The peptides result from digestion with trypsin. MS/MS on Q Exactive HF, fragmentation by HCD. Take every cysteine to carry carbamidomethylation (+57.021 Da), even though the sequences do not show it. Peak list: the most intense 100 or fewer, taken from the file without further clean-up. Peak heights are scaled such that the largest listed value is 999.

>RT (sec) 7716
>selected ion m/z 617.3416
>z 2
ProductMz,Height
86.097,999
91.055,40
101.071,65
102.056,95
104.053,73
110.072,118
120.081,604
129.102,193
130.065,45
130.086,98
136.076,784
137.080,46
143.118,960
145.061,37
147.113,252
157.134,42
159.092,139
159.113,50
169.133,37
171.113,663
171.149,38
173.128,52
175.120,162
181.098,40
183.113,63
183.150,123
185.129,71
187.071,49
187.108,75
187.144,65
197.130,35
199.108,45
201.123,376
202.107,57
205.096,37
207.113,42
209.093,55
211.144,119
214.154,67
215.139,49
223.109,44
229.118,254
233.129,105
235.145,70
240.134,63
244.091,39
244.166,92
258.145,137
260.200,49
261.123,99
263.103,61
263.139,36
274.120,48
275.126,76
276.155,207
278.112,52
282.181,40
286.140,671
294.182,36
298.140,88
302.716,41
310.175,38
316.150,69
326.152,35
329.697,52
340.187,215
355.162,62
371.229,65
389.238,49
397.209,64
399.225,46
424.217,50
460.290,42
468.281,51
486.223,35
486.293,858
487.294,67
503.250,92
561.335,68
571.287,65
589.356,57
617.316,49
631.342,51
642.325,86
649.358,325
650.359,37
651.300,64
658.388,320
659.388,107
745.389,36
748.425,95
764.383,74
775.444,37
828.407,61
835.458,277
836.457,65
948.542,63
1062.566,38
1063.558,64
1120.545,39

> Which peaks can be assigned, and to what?
86.10: imm(L/I), 102.06: imm(E), 129.10: y1-18, 130.09: y1-17, 136.08: imm(Y), 137.08: imm(Y) isotope, 143.12: a2, 147.11: y1, 159.11: SV-28 internal, 171.11: b2, 173.13: LS-28 internal, 183.11: LS-18 internal, 183.15: PL-28 internal, 187.11: SV internal, 201.12: LS internal, 211.14: PL internal, 229.12: LD internal, 233.13: YP-28 internal, 235.15: VY-28 internal, 258.15: a3, 261.12: YP internal, 263.14: VY internal, 276.16: y2, 286.14: b3, 298.14: DLS-18 internal, 316.15: DLS internal, 340.19: PLE internal, 371.23: y3-18, 389.24: y3, 399.23: b4, 468.28: y4-18, 486.29: y4, 487.29: y4 isotope, 503.25: YPLE internal, 631.34: y5-18, 649.36: y5, 650.36: y5 isotope, 748.43: y6, 835.46: y7, 836.46: y7 isotope, 948.54: y8

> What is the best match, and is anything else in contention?
GLDLSVYPLEK, probability 99%

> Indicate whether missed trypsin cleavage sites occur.
Missed cleavages: none.

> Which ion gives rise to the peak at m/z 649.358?
The ion y5 gives the peak at m/z 649.358; it corresponds to the last 5 residues (YPLEK), charge 1+.